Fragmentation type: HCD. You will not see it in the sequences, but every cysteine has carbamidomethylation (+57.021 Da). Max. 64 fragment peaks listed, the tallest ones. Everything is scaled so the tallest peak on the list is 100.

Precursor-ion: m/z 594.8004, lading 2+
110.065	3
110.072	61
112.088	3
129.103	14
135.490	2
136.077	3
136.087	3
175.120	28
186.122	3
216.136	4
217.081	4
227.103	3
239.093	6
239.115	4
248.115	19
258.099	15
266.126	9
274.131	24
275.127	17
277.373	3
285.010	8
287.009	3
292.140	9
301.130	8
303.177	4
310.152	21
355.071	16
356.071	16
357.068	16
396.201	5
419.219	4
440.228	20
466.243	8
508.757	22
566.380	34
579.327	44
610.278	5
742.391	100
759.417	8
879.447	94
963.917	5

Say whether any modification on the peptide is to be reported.
No.

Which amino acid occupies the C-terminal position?
The residue is arginine (R).

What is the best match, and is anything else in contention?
{"ATHHYLYQR": 0.99}

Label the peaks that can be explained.
  110.072 immonium H
  112.088 immonium R-17
  136.077 immonium Y
  175.120 y1
  239.115 int. TH
  275.127 int. HH
  292.140 b3-18
  301.130 int. HY
  303.177 y2
  310.152 b3
  440.228 y6(2+)
  466.243 y3
  508.757 y7(2+)
  579.327 y4
  610.278 b5
  742.391 y5
  879.447 y6

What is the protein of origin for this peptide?
Metal transporter CNNM3 (CNNM3, Q8NE01), residues 543 to 551.

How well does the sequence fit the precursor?
m/z (calc) = 594.7991; error = +2.2 ppm.